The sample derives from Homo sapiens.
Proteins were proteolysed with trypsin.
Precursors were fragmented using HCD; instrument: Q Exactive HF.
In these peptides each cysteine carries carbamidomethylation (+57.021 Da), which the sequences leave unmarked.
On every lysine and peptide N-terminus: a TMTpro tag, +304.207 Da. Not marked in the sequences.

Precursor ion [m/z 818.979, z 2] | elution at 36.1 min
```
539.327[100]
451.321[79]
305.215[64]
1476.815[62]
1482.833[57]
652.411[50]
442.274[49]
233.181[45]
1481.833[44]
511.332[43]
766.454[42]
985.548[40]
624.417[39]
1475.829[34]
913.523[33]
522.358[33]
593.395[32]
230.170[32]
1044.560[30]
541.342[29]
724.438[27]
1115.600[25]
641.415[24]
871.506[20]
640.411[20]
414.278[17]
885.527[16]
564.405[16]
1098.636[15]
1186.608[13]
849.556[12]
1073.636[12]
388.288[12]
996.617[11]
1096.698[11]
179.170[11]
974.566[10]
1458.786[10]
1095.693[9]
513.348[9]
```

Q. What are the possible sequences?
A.
1. PHINFMAAK (prob. 0.99)

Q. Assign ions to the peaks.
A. y1 = 451.321, y2 = 522.358, y3 = 593.395, y4 = 724.438, y5 = 871.506, y6 = 985.548, y7 = 1098.636, b2 = 539.327, b3 = 652.411, b4 = 766.454, b5 = 913.523, b6 = 1044.560, b7 = 1115.600, a2 = 511.332, a3 = 624.417, a5 = 885.527, intact tag = 305.215

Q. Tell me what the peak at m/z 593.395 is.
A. m/z 593.395 is assigned as y3, that is, the last 3 residues (AAK), charge 1+.

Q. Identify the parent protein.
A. Insulin-degrading enzyme (IDE, P14735), residues 1010 to 1018.

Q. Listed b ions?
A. b2, b3, b4, b5, b6 and b7.

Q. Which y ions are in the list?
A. y1, y2, y3, y4, y5, y6 and y7.